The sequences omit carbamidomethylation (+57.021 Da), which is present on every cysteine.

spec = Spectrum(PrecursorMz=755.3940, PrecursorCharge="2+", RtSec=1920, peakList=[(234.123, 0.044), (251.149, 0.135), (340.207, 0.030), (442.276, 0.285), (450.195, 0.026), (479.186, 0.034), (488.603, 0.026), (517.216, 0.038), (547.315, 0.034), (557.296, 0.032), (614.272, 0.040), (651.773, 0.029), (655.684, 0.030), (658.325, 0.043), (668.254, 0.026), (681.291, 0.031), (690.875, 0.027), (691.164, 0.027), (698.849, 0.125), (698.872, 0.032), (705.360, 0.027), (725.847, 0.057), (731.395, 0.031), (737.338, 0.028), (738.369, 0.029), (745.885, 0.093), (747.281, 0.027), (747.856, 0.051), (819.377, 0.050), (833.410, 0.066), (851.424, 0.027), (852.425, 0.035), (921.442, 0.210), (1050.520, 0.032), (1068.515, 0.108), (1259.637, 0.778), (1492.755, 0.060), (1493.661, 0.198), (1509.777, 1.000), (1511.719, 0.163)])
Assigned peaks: 251.149: b2 | 442.276: y4 | 557.296: y5 | 698.849: y12^2+ | 921.442: y8 | 1068.515: b9 | 1259.637: y11 | 1509.777: precursor
Peptide: LHPLQSYNDPAVR
Estimated probability: 90%
Modifications: none
Molecular formula: C67H104N20O20
Monoisotopic mass: 1508.7736 Da
Mass error: -0.1 ppm
Share of listed intensity explained: 64%
Backbone bonds with an ion: 5 of 12
Observed mass: 1508.773 Da

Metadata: The proteins were cleaved with trypsin. Which instrument? timsTOF Pro.